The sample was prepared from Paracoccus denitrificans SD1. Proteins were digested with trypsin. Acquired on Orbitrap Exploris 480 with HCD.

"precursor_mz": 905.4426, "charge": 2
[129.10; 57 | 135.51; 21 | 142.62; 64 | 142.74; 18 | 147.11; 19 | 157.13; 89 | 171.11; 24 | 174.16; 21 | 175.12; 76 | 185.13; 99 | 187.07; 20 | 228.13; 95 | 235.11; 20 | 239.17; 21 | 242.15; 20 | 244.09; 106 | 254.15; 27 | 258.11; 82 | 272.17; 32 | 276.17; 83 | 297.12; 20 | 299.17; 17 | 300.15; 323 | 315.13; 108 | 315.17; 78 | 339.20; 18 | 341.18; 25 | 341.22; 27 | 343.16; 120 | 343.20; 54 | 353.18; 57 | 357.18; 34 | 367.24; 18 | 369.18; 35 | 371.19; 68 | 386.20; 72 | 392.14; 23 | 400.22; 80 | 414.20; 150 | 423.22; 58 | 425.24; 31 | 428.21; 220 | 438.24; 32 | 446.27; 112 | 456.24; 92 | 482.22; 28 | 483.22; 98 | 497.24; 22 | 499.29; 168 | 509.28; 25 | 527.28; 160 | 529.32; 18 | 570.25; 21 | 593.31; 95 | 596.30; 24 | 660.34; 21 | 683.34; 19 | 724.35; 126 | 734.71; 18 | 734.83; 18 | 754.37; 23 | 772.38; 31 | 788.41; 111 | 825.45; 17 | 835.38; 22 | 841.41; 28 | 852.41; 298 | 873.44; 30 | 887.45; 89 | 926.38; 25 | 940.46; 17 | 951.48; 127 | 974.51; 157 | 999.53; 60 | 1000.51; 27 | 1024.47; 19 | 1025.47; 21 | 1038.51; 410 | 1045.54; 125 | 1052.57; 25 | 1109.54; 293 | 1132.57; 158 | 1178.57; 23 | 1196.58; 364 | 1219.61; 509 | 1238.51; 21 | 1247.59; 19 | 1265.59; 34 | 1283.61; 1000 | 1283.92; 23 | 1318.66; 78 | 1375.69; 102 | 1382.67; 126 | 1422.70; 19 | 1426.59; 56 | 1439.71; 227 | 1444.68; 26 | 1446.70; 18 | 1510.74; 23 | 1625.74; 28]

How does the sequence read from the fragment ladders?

Converting the precursor at m/z 905.4426 (2+) to neutral mass gives 1808.871 Da.

From a start of water plus a proton (19.018), the y ions read from the C-terminal end:
y1 175.12: +156.10 = R
y2 276.17: +101.05 = T
y4 446.27: +170.10 = a gap (could be A + V, or G + L/I, in either order)
y5 593.31: +147.04 = M(+15.99)
y6 724.35: +131.04 = M
y7 852.41: +128.06 = Q
y8 951.48: +99.07 = V
y9 1038.51: +87.03 = S
y10 1109.54: +71.03 = A
y11 1196.58: +87.04 = S
y12 1283.61: +87.03 = S
y13 1382.67: +99.06 = V
y14 1439.71: +57.04 = G
y15 1510.74: +71.03 = A
Interval from the last y ion to the full peptide (MH+): 299.14 = a gap (residues unknown)

b series, read from the N-terminus, starting from a proton (1.007):
b2 185.13: +184.12 = a gap (could be A + L/I, in either order)
b3 300.15: +115.02 = D
b4 371.19: +71.04 = A
b5 428.21: +57.02 = G
b6 527.28: +99.07 = V
b(n) 772.38: +245.10 = a gap (could be M + N, in either order)

Result: [184.12 Da]DAGVSSASVQMM(+15.99)[170.10 Da]TR, incomplete where a mass is shown.

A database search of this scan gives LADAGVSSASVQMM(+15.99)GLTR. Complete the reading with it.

- LA: calculated 184.121, observed 184.12
- GL: calculated 170.106, observed 170.10
Total: 1808.876 Da calculated, 1808.871 Da from the precursor.

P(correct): 98%
Ions assigned: 175.12 [y1] | 276.17 [y2] | 446.27 [y4] | 593.31 [y5] | 724.35 [y6] | 852.41 [y7] | 951.48 [y8] | 1038.51 [y9] | 1109.54 [y10] | 1196.58 [y11] | 1283.61 [y12] | 1382.67 [y13] | 1439.71 [y14] | 1510.74 [y15] | 1625.74 [y16] | 185.13 [b2] | 300.15 [b3] | 371.19 [b4] | 428.21 [b5] | 527.28 [b6] | 772.38 [b9] | 788.41 [y7-CH4SO] | 835.38 [y7-NH3] | 974.51 [y9-CH4SO] | 1045.54 [y10-CH4SO] | 1132.57 [y11-CH4SO] | 1178.57 [y11-H2O] | 1219.61 [y12-CH4SO] | 1265.59 [y12-H2O] | 1375.69 [y14-CH4SO] | 353.18 [b4-H2O] | 509.28 [b6-H2O] | 596.30 [b7-H2O] | 683.34 [b8-H2O] | 754.37 [b9-H2O] | 841.41 [b10-H2O] | 940.46 [b11-H2O] | 157.13 [a2] | 343.20 [a4] | 400.22 [a5] | 499.29 [a6] | 873.44 [precursor-CH4SO++] | 171.11 [GL internal] | 187.07 [AD internal] | 228.13 [VQ internal] | 244.09 [DAG internal] | 258.11 [ADA internal] | 315.13 [ADAG internal] | 315.17 [SVQ internal] | 343.16 [DAGV internal] | 386.20 [ASVQ internal]